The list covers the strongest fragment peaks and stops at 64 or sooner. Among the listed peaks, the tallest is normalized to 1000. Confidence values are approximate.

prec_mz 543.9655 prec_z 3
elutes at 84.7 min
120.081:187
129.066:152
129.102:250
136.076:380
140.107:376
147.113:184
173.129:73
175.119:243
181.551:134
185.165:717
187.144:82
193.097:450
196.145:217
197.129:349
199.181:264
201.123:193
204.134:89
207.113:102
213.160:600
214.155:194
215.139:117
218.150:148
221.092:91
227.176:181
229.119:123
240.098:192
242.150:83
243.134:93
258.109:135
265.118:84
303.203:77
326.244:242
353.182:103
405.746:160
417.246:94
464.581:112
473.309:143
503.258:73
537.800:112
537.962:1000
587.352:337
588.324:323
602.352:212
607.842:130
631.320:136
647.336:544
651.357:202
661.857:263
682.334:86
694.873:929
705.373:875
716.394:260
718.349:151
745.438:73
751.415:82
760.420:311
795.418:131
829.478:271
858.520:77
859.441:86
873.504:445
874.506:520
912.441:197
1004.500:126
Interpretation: QISSLRDEVEAK[Propionyl]AK
Probability: 0.85
Mods: propionylation on K12 | Chemical formula: C69H120N20O25 | Calculated monoisotopic mass: 1628.8733 Da | Matched intensity: 26% | Backbone bonds with an ion: 8 of 13 | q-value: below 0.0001 | Species: Homo sapiens | Measured neutral mass: 1628.875 Da
Peak identities: {"y(1)-H2O": 129.10, "y(1)": 147.11, "y(2)-NH3": 201.12, "a(2)": 214.16, "y(2)": 218.15, "b(2)": 242.15, "y(4)": 473.31, "precursor-H2O+++": 537.96, "y(5)": 602.35, "y(10)++": 607.84, "y(11)++": 651.36, "y(12)++": 694.87, "y(13)++": 751.42, "b(8)-NH3": 912.44}

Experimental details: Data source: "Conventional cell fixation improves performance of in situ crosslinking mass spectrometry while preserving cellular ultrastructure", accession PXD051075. Species in the dataset: Escherichia coli and Homo sapiens. Sample conditions: strain: A549; material: cells; treatment: 4% formaldehyde fixation; dose: 1 mM labeling reagent; time: 30 min labeling; medium: Ham's F-12K with 10% FBS. Proteins were proteolysed with trypsin. Acquisition details: instrument Orbitrap Eclipse, fragmentation HCD.